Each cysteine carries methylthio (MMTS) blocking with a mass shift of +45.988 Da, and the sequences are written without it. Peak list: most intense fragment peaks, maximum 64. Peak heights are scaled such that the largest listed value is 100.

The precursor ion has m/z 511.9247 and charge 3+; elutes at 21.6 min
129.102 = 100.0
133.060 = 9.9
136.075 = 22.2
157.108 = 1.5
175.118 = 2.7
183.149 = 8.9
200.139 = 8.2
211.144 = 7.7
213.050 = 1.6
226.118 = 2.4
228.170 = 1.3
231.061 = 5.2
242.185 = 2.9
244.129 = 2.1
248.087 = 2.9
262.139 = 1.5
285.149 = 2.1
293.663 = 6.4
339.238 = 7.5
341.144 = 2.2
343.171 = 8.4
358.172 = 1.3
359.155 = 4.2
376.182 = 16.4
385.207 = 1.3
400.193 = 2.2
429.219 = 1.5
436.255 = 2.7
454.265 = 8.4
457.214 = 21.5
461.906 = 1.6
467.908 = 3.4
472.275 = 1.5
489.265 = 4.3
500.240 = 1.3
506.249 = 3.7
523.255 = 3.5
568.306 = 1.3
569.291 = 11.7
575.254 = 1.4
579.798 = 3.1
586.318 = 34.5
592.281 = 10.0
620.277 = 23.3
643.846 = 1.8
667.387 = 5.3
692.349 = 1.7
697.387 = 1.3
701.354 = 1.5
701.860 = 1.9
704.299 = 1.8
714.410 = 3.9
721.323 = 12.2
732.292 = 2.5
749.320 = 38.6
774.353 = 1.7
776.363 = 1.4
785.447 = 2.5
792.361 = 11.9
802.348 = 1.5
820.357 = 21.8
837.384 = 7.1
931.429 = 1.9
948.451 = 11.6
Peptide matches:
#1 RADGGYEAKPIKDN: confident
Formula: C65H104N20O23
Error: -3.9 ppm
Matched intensity: 72%
Backbone bonds with an ion: 11 of 13
Precursor neutral mass: 1532.752 Da
Residues the ladder does not order: R1-D3
Identified fragments: 749.320 b7; 586.318 y5; 620.277 b6; 136.075 Y immonium; 820.357 b8; 457.214 b5; 376.182 y3; 721.323 a7; 792.361 a8; 569.291 y5-17; 948.451 b9; 592.281 a6; 133.060 y1; 183.149 int(PI-28); 454.265 int(PIKD); 343.171 b3; 200.139 int(AK); 211.144 int(PI); 339.238 int(KPI); 293.663 y5^2+; 231.061 y2-17; 489.265 y4; 359.155 y3-17; 714.410 y6; 506.249 parent-17^3+; 523.255 b10^2+; 579.798 b11^2+; 242.185 int(IK); 248.087 y2; 785.447 y7; 732.292 b7-17; 400.193 b4; 285.149 y5-17^2+; 244.129 int(KD); 931.429 b9-17; 701.860 b13^2+ isotope; 643.846 b12^2+; 692.349 b13-18^2+; 802.348 b8-18; 701.354 b13^2+; 429.219 a5; 697.387 y6-17; 568.306 y5-18; 358.172 y3-18

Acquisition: The sample analysed here came from Marchantia polymorpha. Digested with trypsin. Data were collected with HCD fragmentation on Orbitrap Exploris 480.